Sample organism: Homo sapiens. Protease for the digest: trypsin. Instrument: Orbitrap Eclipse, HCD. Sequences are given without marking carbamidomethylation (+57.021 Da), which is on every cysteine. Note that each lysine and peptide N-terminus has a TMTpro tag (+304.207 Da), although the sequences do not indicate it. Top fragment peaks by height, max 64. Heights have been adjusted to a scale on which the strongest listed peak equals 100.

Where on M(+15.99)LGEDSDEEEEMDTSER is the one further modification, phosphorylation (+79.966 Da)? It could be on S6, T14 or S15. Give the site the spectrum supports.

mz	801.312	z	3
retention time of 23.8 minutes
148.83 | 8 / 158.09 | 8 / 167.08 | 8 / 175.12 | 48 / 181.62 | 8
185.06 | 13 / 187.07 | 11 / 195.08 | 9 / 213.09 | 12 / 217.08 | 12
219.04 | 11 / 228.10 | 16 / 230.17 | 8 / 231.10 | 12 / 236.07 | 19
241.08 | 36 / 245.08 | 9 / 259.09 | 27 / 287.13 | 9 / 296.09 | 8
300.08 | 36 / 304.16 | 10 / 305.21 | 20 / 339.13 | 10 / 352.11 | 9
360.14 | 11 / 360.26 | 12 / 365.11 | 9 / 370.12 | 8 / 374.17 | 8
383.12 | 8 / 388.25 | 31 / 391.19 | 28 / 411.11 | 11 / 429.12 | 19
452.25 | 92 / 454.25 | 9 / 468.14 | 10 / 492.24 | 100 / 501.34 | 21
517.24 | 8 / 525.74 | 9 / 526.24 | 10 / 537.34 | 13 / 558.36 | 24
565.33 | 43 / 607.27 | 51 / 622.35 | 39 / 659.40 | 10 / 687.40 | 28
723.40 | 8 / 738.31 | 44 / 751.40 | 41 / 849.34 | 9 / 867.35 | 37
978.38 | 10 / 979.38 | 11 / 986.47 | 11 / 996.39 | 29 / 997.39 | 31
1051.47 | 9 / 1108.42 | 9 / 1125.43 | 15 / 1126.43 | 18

Result: site S6, M(+15.99)LGEDS(+79.97)DEEEEMDTSER. Judged by y4 at 492.24, y5 at 607.27 and y6 at 738.31, the fit is to S6 and not to T14. Looking at y4 at 492.24, y5 at 607.27 and y6 at 738.31, the match is with S6, not with S15.

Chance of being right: 99%
Peak assignments: [(158.09, "y1-NH3"), (175.12, "y1"), (187.07, "internal GE"), (217.08, "internal DT"), (231.10, "internal EE-CO"), (241.08, "internal EE-H2O"), (245.08, "internal ED"), (259.09, "internal EE"), (287.13, "y2-NH3"), (304.16, "y2"), (305.21, "whole tag"), (374.17, "y3-NH3"), (391.19, "y3"), (452.25, "b1"), (492.24, "y4"), (501.34, "b2-CH4SO"), (537.34, "a2"), (558.36, "b3-CH4SO"), (565.33, "b2"), (607.27, "y5"), (622.35, "b3"), (687.40, "b4-CH4SO"), (723.40, "a4"), (738.31, "y6"), (751.40, "b4"), (849.34, "y7-H2O"), (867.35, "y7"), (978.38, "y8-H2O"), (979.38, "y8-H2O isotope"), (996.39, "y8"), (997.39, "y8 isotope"), (1125.43, "y9"), (1126.43, "y9 isotope")]